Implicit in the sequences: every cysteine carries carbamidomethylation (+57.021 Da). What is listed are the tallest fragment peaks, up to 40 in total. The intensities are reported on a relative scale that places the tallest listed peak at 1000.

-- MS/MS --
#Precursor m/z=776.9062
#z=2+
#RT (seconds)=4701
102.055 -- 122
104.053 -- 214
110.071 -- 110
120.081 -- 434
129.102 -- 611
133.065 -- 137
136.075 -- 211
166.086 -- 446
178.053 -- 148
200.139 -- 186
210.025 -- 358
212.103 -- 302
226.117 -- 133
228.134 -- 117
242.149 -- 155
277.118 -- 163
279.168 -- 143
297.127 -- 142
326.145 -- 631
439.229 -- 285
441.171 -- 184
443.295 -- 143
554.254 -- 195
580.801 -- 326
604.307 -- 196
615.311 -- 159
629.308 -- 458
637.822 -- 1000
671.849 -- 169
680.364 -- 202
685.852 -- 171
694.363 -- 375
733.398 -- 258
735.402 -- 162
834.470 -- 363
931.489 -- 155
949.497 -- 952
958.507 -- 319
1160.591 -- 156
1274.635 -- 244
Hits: {"KSVKEYVDPNNIF": 0.99}
Modifications: none
Calculated mass: 1551.7933 Da
Share of listed intensity explained: 69%
Bonds covered: 7 of 12
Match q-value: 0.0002
Source protein: Alkyldihydroxyacetonephosphate synthase, peroxisomal (AGPS, O00116)
Location: 640-652
Taxon: Homo sapiens
Observed mass: 1551.798 Da
Fragment annotation: 102.055 [imm(E)], 120.081 [imm(F)], 136.075 [imm(Y)], 166.086 [y1], 200.139 [internal NI-28], 212.103 [internal PN], 228.134 [internal NI], 279.168 [y2], 326.145 [internal PNN], 439.229 [internal PNNI], 441.171 [internal DPNN], 443.295 [b4], 580.801 [b10^2], 604.307 [y5], 629.308 [b11-17^2], 637.822 [b11^2], 685.852 [b12-17^2], 694.363 [b12^2], 735.402 [b6], 834.470 [b7], 931.489 [b8-18], 949.497 [b8], 1160.591 [b10], 1274.635 [b11]

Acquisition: Derived from Homo sapiens. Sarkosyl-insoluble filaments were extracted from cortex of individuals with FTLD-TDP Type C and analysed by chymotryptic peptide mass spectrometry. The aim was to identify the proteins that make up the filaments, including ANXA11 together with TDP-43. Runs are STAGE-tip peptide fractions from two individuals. The sample: material: prefrontal cortex, sarkosyl-insoluble filament extract; clinical group: FTLD-TDP type C; extract: sarkosyl-insoluble, chymotrypsin digest; fraction: 4. Digestion was done with chymotrypsin. Spectra were acquired by HCD fragmentation; the instrument was Q Exactive Plus.